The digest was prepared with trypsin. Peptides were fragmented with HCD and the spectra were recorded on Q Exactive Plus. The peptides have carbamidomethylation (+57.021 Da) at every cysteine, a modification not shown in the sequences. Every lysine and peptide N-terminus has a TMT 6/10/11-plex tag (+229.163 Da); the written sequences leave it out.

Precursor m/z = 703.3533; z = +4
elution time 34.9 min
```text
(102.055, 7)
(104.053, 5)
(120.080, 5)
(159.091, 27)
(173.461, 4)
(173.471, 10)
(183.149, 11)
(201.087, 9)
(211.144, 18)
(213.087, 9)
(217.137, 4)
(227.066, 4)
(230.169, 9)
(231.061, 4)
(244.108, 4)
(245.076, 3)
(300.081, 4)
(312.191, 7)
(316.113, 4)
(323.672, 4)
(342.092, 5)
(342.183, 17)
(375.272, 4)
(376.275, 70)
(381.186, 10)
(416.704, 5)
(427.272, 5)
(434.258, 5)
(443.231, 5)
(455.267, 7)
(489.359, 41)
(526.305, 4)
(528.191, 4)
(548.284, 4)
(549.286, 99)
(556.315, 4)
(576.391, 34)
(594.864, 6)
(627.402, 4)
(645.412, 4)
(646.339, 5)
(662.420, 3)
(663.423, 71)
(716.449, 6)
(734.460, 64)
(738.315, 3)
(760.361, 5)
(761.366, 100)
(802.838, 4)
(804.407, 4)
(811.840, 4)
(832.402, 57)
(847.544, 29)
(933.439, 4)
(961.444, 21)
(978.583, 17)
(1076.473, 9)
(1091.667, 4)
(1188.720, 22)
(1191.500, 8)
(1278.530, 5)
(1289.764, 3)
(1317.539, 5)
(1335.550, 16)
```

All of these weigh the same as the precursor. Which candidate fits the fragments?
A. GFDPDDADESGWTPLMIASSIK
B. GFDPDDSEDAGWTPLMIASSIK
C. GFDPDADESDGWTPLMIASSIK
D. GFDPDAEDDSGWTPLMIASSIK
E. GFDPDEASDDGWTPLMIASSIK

D fits best. Counting the matched b and y ions gives 18 for A, 17 for B, 19 for C, 21 for D and 18 for E.

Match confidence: almost certain
Peak annotations: 102.055 [imm. E]; 104.053 [imm. M]; 120.080 [imm. F]; 159.091 [imm. W]; 183.149 [internal PL-CO]; 201.087 [internal AE]; 211.144 [internal PL]; 213.087 [internal DP]; 227.066 [internal ED-H2O]; 230.169 [cleaved tag]; 231.061 [internal DD]; 244.108 [internal GW]; 245.076 [internal ED]; 312.191 [internal TPL]; 316.113 [internal DAE]; 342.183 [internal PLM]; 376.275 [y1+]; 434.258 [b2+]; 443.231 [internal TPLM]; 455.267 [internal PLMI]; 489.359 [y2+]; 526.305 [internal PLMIA]; 528.191 [internal PDAED]; 549.286 [b3+]; 576.391 [y3+]; 594.864 [y9++]; 645.412 [y4-H2O+]; 646.339 [b4+]; 663.423 [y4+]; 716.449 [y5-H2O+]; 734.460 [y5+]; 761.366 [b5+]; 804.407 [a6+]; 832.402 [b6+]; 847.544 [y6+]; 961.444 [b7+]; 978.583 [y7+]; 1076.473 [b8+]; 1091.667 [y8+]; 1188.720 [y9+]; 1191.500 [b9+]; 1278.530 [b10+]; 1289.764 [y10+]; 1317.539 [b11-H2O+]; 1335.550 [b11+]